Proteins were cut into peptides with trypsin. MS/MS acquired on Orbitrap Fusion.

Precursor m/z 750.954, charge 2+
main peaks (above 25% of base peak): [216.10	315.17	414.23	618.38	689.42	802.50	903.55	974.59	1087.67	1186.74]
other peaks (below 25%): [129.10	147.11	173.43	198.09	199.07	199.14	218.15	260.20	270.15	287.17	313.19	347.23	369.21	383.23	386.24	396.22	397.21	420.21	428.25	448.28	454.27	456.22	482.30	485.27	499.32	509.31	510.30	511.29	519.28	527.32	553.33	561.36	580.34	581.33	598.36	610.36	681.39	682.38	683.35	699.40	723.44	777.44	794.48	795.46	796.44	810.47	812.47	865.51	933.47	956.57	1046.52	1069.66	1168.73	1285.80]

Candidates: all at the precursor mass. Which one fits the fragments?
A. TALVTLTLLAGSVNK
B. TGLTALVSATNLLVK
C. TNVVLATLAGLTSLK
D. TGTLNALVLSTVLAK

Answer C: TNVVLATLAGLTSLK. Matched fragment ions of the b and y series: 1 for A, 1 for B, 19 for C and 3 for D.

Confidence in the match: 99%
Fragment matches: 147.11 = y1, 260.20 = y2, 347.23 = y3, 448.28 = y4, 561.36 = y5, 618.38 = y6, 689.42 = y7, 802.50 = y8, 903.55 = y9, 974.59 = y10, 1087.67 = y11, 1186.74 = y12, 1285.80 = y13, 216.10 = b2, 315.17 = b3, 414.23 = b4, 527.32 = b5, 598.36 = b6, 699.40 = b7, 129.10 = y1-H2O, 956.57 = y10-H2O, 1069.66 = y11-H2O, 1168.73 = y12-H2O, 198.09 = b2-H2O, 199.07 = b2-NH3, 396.22 = b4-H2O, 397.21 = b4-NH3, 509.31 = b5-H2O, 580.34 = b6-H2O, 581.33 = b6-NH3, 681.39 = b7-H2O, 794.48 = b8-H2O, 795.46 = b8-NH3, 865.51 = b9-H2O, 287.17 = a3, 386.24 = a4, 199.14 = internal-VV, 313.19 = internal-NVV